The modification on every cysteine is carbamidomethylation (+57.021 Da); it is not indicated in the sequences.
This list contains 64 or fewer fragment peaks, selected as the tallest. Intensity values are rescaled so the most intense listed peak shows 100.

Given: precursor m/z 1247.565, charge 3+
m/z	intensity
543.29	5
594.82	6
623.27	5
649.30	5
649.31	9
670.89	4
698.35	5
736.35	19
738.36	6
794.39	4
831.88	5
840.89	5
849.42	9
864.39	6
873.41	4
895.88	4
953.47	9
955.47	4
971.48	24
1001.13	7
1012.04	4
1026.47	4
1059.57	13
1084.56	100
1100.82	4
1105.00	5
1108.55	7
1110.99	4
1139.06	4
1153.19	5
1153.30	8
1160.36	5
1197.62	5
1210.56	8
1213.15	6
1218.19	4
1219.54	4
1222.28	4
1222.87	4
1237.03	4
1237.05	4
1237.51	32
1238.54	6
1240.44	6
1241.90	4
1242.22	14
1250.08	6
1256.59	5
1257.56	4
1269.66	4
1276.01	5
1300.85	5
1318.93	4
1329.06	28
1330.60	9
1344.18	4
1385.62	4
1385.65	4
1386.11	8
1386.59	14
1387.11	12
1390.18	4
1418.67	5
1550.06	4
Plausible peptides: {"LPQSGSQSSVIPSPPEDDEEEDNDEPLLSGSGDVSK": 0.90}
Modifications: none | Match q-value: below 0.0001 | Species: Homo sapiens | Observed mass: 3739.673 Da | Residues whose order the peaks leave open: L1-Q7, S8-V10, P12-S13, P14-E19, E20-D24, P26-L27, G30-K36
Fragment assignments: 594.82: y12++ | 623.27: int PSPPED | 649.31: y7 | 698.35: b7 | 736.35: y8 | 849.42: y9 | 895.88: y17++ | 953.47: b10-H2O | 971.48: b10 | 1059.57: y11 | 1084.56: b11 | 1237.03: y23++ | 1241.90: prec-NH3+++ | 1329.06: y25++ | 1385.62: y26++ | 1386.11: y26++ isotope

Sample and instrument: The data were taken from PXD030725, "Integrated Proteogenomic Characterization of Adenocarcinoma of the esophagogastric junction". The sample derives from Homo sapiens. The sample was digested using trypsin. The data come from autoflex.